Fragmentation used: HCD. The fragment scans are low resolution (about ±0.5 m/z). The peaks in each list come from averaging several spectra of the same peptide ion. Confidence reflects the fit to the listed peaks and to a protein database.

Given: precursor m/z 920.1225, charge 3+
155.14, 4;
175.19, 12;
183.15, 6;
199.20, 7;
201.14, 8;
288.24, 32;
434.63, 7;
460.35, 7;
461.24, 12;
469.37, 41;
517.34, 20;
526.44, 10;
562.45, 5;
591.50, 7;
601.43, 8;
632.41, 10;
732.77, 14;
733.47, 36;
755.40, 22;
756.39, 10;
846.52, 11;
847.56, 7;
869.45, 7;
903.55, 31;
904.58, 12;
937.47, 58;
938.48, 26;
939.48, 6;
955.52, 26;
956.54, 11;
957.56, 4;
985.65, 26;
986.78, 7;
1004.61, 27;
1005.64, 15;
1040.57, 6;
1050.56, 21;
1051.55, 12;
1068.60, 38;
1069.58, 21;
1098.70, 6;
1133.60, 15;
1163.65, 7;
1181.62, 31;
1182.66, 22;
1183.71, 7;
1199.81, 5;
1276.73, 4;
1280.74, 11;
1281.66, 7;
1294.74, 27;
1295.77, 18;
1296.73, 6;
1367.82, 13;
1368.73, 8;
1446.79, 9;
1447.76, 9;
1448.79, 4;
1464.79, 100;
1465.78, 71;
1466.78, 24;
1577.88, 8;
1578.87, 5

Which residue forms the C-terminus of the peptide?
Arginine [R].

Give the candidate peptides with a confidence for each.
{"HQTDASDLSLLLPSFETGITDNDLR": "near certain"}

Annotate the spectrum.
y1 +R (175.19); y2 +L (288.24); y4 +ND (517.34); y5 +D (632.41); y6 +T (733.47); y7 +I (846.52); y8 +G (903.55); y9 +T (1004.61); y10 +E (1133.60); y11 +F (1280.74); y12 +S (1367.82); y13 +P (1464.79); y13²⁺ (732.77); y14 +L (1577.88); b7 (755.40); b9 +LS (955.52); b10 +L (1068.60); b11 +L (1181.62); b11²⁺ (591.50); b12 +L (1294.74); y13-H2O (1446.79); b9-H2O (937.47); b10-H2O (1050.56); b11-H2O (1163.65); b12-H2O (1276.73); a10 (1040.57); b7+i (756.39); y7+i (847.56); y8+i (904.58); b9+i (956.54); y9+i (1005.64); b10+i (1069.58); b11+i (1182.66); y11+i (1281.66); b12+i (1295.77); y12+i (1368.73); y13-H2O+i (1447.76); y13+i (1465.78); y14+i (1578.87)

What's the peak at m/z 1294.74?
m/z 1294.74 = b12; the first 12 residues (HQTDASDLSLLL), charge 1+.

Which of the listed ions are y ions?
y1, y2, y4, y5, y6, y7, y8, y9, y10, y11, y12, y13 and y14.